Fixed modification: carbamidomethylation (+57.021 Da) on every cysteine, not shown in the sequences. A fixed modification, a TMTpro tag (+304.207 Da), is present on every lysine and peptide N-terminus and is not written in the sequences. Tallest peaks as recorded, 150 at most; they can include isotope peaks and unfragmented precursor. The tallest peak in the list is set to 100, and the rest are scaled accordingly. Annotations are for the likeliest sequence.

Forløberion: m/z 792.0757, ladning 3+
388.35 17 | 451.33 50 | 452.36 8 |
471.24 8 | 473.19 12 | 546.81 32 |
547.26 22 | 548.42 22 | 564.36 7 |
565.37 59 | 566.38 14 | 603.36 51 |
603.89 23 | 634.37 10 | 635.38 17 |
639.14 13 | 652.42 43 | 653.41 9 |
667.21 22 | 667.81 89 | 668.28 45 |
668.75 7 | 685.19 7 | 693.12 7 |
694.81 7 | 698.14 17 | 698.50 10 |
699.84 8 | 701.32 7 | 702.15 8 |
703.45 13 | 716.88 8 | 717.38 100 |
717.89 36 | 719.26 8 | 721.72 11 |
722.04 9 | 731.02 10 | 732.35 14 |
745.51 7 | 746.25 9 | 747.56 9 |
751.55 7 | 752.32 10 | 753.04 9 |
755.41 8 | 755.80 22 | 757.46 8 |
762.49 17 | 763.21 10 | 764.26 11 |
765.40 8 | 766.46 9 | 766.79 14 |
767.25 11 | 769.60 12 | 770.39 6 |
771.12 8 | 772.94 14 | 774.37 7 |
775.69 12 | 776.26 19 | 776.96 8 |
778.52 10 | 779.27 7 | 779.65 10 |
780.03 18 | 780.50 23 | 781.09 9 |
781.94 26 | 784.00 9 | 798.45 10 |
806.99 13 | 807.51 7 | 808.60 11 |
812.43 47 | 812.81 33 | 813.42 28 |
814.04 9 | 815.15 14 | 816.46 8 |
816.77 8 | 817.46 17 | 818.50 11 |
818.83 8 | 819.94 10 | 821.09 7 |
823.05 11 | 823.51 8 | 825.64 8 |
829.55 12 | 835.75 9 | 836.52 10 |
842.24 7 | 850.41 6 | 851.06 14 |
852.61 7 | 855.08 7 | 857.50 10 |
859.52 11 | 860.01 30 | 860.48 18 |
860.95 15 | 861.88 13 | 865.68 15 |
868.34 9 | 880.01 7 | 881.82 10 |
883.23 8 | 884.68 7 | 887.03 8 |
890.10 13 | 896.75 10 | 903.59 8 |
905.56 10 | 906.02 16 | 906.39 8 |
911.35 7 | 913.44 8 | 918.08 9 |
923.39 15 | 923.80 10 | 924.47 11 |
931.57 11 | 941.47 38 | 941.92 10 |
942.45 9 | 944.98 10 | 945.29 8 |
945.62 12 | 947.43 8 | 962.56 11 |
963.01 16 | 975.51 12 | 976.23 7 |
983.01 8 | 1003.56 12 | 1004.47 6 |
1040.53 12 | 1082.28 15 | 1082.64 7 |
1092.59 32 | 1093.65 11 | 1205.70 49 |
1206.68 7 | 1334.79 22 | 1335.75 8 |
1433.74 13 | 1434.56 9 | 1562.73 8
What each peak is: y1 = 451.33 | y2 = 565.37 | y3 = 652.42 | y4 = 812.43 | y5 = 941.47 | y5++ = 471.24 | y6 = 1040.53 | b3 = 635.38 | b4 = 798.45 | b6 = 1092.59 | b6++ = 546.81 | b7 = 1205.70 | b7++ = 603.36 | b8 = 1334.79 | b8++ = 667.81 | b9 = 1433.74 | b9++ = 717.38 | b10 = 1562.73 | b10++ = 781.94 | b12++ = 905.56 | b13++ = 962.56 | y3-H2O = 634.37 | y1 13C = 452.36 | y2 13C = 566.38 | y3 13C = 653.41 | b6 13C = 1093.65 | b7 13C = 1206.68 | b8 13C = 1335.75 | b9 13C = 1434.56
Proposed peptides:
* GICYFFIEVECSNK (0.99)
Modifications: only the fixed ones
Elemental formula: C95[13C]14H166N20[15N]4O30S2
Calculated mass: 2373.1994 Da
Precursor mass error: +2.5 ppm
Explained intensity: 36%
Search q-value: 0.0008
Measured neutral mass: 2373.205 Da
Residues the ladder does not order: G1-C3

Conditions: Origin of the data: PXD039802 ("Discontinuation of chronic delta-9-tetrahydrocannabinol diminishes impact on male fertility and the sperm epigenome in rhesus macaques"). Derived from Macaca mulatta. Conditions of this sample: run type: fraction series; material: seminal fluid; mixed conditions: pre-THC, moderate THC, heavy THC and post-discontinuation samples plus pooled reference. Protein digestion was performed with trypsin. Instrument: Orbitrap Fusion. Fragments were measured at unit resolution, so match them within 0.5 m/z.